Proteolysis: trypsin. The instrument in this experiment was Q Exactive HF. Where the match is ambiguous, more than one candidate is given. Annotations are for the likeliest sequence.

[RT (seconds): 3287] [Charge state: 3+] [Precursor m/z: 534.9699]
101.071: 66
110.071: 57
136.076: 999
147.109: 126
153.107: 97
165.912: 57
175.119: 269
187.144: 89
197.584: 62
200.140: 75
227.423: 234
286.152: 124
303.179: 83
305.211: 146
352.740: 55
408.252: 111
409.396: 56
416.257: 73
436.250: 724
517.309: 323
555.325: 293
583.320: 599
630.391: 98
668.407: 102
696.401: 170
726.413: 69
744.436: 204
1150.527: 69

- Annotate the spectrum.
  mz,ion
175.119,y1
303.179,y2
416.257,y3
517.309,y4
630.391,y5
744.436,y6
436.250,b1
583.320,b2
696.401,b3
286.152,y2-NH3
726.413,y6-H2O
408.252,a1
555.325,a2
668.407,a3
101.071,immonium Q
136.076,immonium Y
305.211,cleaved tag

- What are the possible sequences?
  #1 [iTRAQ8plex]-MFLYNLTLQR | confident

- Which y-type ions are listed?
  y1, y2, y3, y4, y5 and y6.